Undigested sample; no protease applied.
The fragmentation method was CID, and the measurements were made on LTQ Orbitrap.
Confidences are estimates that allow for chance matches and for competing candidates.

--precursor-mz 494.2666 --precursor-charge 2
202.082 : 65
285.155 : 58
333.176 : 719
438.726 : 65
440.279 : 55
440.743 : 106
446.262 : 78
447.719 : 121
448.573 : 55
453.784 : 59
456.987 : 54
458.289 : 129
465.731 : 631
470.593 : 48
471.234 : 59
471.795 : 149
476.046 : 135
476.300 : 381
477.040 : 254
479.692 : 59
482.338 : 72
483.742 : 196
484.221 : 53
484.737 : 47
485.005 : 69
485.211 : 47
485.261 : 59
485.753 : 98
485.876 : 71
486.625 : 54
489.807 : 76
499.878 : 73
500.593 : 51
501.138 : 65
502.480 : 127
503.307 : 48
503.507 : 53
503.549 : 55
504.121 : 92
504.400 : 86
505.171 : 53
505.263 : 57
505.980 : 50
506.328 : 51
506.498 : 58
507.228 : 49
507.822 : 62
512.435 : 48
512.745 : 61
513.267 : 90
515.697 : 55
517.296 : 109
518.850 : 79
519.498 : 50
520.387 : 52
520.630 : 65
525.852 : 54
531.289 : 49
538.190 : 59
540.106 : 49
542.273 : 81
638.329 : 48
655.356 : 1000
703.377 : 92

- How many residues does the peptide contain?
  9 residues in total.

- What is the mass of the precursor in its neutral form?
  Using (m/z − 1.00728) × 2, the mass is 986.519 Da.

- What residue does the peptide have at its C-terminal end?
  Leucine or isoleucine, symbol L/I.

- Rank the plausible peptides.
  NAVWALSNL - confident

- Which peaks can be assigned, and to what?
  m/z 333.176: y3
m/z 446.262: y4
m/z 517.296: y5
m/z 703.377: y6
m/z 285.155: b3
m/z 471.234: b4
m/z 542.273: b5
m/z 655.356: b6
m/z 638.329: b6-NH3
m/z 485.261: parent-H2O^2+
m/z 485.753: parent-NH3^2+

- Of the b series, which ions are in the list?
  b3, b4, b5 and b6.

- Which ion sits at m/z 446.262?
  The peak at m/z 446.262 is assigned to y4, which represents the last 4 residues (LSNL), charge 1+.

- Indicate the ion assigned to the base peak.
  Peak m/z 655.356 -> b6: the first 6 residues (NAVWAL), charge 1+.